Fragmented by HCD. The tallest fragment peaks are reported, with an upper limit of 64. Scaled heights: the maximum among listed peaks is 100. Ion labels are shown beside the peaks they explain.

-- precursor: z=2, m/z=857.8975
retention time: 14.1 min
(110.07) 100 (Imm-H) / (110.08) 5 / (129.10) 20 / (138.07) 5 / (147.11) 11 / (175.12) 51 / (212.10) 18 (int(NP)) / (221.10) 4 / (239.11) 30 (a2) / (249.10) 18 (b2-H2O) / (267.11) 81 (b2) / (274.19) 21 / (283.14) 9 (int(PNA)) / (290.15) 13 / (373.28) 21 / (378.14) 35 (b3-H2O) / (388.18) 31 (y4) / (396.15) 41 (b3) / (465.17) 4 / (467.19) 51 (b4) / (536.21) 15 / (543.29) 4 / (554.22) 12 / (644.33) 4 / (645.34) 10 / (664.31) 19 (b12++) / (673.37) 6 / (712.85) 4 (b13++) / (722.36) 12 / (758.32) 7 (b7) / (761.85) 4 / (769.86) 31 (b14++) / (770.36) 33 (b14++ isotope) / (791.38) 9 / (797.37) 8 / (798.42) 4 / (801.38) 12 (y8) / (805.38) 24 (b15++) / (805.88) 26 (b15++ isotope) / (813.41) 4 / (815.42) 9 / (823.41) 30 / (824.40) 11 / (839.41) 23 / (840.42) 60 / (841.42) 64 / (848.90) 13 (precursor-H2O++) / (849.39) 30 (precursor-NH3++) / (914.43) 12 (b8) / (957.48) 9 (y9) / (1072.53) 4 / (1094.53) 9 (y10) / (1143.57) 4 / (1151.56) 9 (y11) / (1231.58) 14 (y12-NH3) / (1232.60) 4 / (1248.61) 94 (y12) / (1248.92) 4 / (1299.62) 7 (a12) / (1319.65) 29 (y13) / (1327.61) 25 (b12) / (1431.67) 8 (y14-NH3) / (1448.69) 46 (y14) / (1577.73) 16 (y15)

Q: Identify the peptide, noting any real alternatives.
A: HEEAPGHRPTTNPNAS
How sure: 99%

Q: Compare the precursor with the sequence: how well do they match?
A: With a calculated m/z of 857.8982, the error comes to -0.9 ppm.

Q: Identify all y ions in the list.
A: y4, y8, y9, y10, y11, y12, y13, y14 and y15.

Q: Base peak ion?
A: At m/z 110.07: Imm-H, corresponding to the immonium ion of histidine.